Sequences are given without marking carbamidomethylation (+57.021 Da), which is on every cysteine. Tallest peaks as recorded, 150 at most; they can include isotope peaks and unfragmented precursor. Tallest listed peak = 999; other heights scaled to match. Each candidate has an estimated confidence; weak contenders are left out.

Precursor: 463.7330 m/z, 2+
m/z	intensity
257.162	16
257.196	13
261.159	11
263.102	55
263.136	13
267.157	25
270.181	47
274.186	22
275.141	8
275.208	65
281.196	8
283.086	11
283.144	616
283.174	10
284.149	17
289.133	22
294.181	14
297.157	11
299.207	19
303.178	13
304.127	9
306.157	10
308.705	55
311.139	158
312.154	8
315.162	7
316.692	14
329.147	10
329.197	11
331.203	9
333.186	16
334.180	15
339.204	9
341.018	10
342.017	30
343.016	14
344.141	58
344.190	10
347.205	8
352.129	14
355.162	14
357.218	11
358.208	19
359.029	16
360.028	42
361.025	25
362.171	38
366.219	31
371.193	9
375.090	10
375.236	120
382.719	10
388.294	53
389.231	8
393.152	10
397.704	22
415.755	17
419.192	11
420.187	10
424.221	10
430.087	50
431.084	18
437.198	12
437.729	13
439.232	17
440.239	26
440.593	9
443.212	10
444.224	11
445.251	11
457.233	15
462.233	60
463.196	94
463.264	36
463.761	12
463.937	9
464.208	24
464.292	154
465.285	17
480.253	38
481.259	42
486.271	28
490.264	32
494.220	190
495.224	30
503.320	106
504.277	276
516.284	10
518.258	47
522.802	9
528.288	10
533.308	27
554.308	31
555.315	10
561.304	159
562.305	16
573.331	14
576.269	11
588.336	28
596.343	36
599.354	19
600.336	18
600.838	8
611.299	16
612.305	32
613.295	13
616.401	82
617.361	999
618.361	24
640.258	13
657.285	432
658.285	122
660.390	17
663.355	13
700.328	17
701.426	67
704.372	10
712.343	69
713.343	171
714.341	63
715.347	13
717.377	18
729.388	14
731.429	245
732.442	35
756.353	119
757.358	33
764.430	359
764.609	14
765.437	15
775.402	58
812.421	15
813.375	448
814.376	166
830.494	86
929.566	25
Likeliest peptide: IGVYGMMR [high]
Mods: none; Calculated mass: 925.4514 Da; Explained intensity: 22%; Cleavages seen: 6 of 7; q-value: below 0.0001; Protein match: 3-hydroxyacyl-CoA dehydrogenase (MXAN_5136, Q1D233); Position in protein: 208-215; Observed mass: 925.451 Da
Assigned peaks: 813.375: y7 | 657.285: y5 | 494.220: y4 | 814.376: y7 13C | 658.285: y5 13C | 756.353: y6 | 270.181: b3 | 757.358: y6 13C | 490.264: b5 | 495.224: y4 13C | 289.133: y2-NH3 | 640.258: y5-NH3 | 437.198: y3 | 419.192: y3-H2O | 306.157: y2 | 329.147: y5^2
Likely also present: AKFDVVDLDLKK, 3+, precursor 464.27. Ions: 275.208: y2 | 347.205: b3 | 388.294: y3 | 462.233: b4 | 503.320: y4 | 561.304: b5 | 616.401: y5 | 731.429: y6 | 775.402: b7 | 830.494: y7 | 929.566: y8

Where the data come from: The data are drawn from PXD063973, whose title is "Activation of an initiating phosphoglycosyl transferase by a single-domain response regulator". Organism of origin: Myxococcus xanthus DK 1622. Sample details: strain: DK1622 background; material: cells. Digested with trypsin. Fragment spectra were generated by HCD and measured on Orbitrap Exploris 480.